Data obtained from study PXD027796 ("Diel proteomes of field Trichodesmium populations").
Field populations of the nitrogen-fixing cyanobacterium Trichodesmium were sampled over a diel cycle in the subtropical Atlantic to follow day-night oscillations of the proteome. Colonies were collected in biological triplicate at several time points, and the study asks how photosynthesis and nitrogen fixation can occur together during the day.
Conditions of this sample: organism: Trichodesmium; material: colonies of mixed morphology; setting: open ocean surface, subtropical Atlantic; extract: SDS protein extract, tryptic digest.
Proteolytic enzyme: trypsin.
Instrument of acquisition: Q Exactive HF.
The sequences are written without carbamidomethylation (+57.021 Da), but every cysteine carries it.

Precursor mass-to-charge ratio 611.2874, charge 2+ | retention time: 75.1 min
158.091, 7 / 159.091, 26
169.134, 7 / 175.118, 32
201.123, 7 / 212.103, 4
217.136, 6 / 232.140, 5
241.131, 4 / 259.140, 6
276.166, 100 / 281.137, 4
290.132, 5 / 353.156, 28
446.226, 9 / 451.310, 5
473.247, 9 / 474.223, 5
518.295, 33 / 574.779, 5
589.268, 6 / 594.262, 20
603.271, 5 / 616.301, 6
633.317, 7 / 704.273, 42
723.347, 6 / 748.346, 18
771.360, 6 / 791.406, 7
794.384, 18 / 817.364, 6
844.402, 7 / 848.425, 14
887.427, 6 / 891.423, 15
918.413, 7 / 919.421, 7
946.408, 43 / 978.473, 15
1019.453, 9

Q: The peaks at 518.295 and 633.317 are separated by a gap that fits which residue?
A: The residue mass of aspartate (D) is 115.027, which matches the gap of 115.022.

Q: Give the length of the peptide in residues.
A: Number of residues: 9.

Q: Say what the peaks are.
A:
175.118 → y1 +R
276.166 → y2 +T
518.295 → y4 +LE
633.317 → y5 +D
748.346 → y6 +D
474.223 → b3 +WMR
704.273 → b5 +DD
817.364 → b6 +L
946.408 → b7 +E
158.091 → y1-NH3
259.140 → y2-NH3
887.427 → y7-NH3
290.132 → a2
446.226 → a3
918.413 → a7
159.091 → immonium W
919.421 → a7 iso1

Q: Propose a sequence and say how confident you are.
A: WMRDDLETR
Reliability: 0.99